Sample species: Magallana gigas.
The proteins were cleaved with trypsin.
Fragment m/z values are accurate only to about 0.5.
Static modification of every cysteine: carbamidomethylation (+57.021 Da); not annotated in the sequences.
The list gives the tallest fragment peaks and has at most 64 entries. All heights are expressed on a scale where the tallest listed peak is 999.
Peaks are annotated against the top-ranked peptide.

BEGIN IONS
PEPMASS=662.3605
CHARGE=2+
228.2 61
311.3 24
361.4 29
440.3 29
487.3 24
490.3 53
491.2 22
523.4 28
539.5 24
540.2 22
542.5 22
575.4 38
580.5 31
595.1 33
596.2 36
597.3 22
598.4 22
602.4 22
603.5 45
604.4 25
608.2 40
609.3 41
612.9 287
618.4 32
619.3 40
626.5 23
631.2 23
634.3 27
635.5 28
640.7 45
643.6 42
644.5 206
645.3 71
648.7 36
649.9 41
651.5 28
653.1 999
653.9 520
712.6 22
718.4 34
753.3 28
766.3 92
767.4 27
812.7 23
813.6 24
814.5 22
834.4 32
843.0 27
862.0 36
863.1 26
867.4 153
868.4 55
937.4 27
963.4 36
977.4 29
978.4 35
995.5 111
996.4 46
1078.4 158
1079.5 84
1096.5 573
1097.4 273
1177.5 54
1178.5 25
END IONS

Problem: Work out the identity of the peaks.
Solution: 361.4 is y3 +TIK, 490.3 is y4 +E, 619.3 is y5 +E, 766.3 is y6 +F, 867.4 is y7 +T, 995.5 is y8 +Q, 1096.5 is y9 +T, 612.9 is y10++ +K, 228.2 is b2 +VK, 834.4 is b7, 963.4 is b8 +E, 977.4 is y8-H2O, 978.4 is y8-NH3, 311.3 is b3-H2O, 440.3 is b4-NH3, 653.1 is parent-H2O++, 491.2 is y4 M+1, 767.4 is y6 M+1, 868.4 is y7 M+1, 996.4 is y8 M+1, 1097.4 is y9 M+1

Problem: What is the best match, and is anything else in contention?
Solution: VKTQTFEETIK
Certainty: secure, 99%
Next best: none

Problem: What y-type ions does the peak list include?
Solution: y3, y4, y5, y6, y7, y8, y9 and y10.

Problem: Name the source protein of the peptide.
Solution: Protein-glutamine gamma-glutamyltransferase K (CGI_10001021, K1QEF9), residues 385 to 395; number of other genes with the same peptide: 1.

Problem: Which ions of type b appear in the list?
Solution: b2, b7 and b8.